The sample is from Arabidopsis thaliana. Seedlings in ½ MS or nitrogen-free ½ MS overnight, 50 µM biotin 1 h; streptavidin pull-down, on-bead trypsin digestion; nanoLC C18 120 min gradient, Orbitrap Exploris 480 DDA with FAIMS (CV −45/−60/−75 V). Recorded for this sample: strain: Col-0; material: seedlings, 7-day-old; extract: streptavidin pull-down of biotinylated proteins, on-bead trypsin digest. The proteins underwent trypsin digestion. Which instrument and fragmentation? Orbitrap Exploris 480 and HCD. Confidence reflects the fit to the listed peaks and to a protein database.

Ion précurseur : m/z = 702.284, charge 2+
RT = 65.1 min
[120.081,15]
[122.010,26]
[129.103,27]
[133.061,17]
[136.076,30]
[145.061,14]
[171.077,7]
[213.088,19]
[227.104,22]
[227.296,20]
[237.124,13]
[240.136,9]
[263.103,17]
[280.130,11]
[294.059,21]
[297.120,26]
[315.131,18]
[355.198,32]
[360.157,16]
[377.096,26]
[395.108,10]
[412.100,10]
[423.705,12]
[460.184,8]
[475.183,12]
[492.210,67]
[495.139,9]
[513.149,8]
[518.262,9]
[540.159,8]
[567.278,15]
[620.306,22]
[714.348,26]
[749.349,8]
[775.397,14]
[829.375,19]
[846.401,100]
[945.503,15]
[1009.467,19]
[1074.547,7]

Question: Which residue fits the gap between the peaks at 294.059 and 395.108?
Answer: For a gap of 101.049, the match is threonine (T), with residue mass 101.048.

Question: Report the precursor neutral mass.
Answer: M = (m/z − 1.00728) × 2 = 1402.553 Da.

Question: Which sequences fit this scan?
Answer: SGC(mmts)TYPEKPDFN (0.99)

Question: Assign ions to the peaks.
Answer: imm F at 120.081; y1 at 133.061; imm Y at 136.076; b2 at 145.061; PD internal at 213.088; PE internal at 227.104; y2-NH3 at 263.103; y2 at 280.130; b3 at 294.059; PEK internal at 355.198; PDF internal at 360.157; b4-H2O at 377.096; b4 at 395.108; y7^2 at 423.705; y4-NH3 at 475.183; y4 at 492.210; YPEK internal at 518.262; b5-H2O at 540.159; PEKPD internal at 567.278; y5 at 620.306; PEKPDF internal at 714.348; y6 at 749.349; y7-NH3 at 829.375; y7 at 846.401; y8 at 1009.467

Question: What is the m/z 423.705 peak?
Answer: The peak at m/z 423.705 is y7^2: the last 7 residues (PEKPDFN), charge 2+.

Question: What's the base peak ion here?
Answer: The signal at m/z 846.401 corresponds to y7, namely the last 7 residues (PEKPDFN), charge 1+.